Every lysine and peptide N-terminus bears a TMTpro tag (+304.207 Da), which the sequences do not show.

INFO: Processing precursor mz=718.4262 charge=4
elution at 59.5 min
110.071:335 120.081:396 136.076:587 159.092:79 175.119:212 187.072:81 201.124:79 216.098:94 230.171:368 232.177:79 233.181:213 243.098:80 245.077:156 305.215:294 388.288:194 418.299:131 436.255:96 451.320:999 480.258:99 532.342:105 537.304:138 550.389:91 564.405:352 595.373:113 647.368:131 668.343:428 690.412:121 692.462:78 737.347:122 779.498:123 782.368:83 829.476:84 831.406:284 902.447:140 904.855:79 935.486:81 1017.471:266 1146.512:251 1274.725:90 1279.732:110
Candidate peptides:
* EGMDVVKKIESFGSK 0.90
Precursor error: +1.0 ppm; Backbone bonds with an ion: 5 of 14; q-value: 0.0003; Species: Homo sapiens; Precursor neutral mass: 2869.676 Da; Residues whose order the peaks leave open: E1-D4, K7-E10, S11-F12, G13-S14
Explained peaks:
110.071:335 [?] 120.081:396 [Imm-F] 136.076:587 [?] 159.092:79 [?] 175.119:212 [?] 187.072:81 [?] 201.124:79 [?] 216.098:94 [?] 230.171:368 [?] 232.177:79 [?] 233.181:213 [?] 243.098:80 [?] 245.077:156 [?] 305.215:294 [whole tag] 388.288:194 [?] 418.299:131 [?] 436.255:96 [?] 451.320:999 [y1] 480.258:99 [?] 532.342:105 [?] 537.304:138 [?] 550.389:91 [?] 564.405:352 [?] 595.373:113 [y3] 647.368:131 [?] 668.343:428 [?] 690.412:121 [?] 692.462:78 [?] 737.347:122 [b4] 779.498:123 [?] 782.368:83 [?] 829.476:84 [y5] 831.406:284 [?] 902.447:140 [?] 904.855:79 [?] 935.486:81 [b6] 1017.471:266 [?] 1146.512:251 [?] 1274.725:90 [?] 1279.732:110 [?]

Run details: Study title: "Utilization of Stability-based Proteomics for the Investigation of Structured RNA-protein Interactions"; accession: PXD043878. The sample analysed here came from Homo sapiens. Recorded for this sample: strain: LNCaP; material: nuclear lysate. Digestion of the proteins employed trypsin. For these measurements the instrument was Orbitrap Exploris 480 and fragmentation was done by HCD.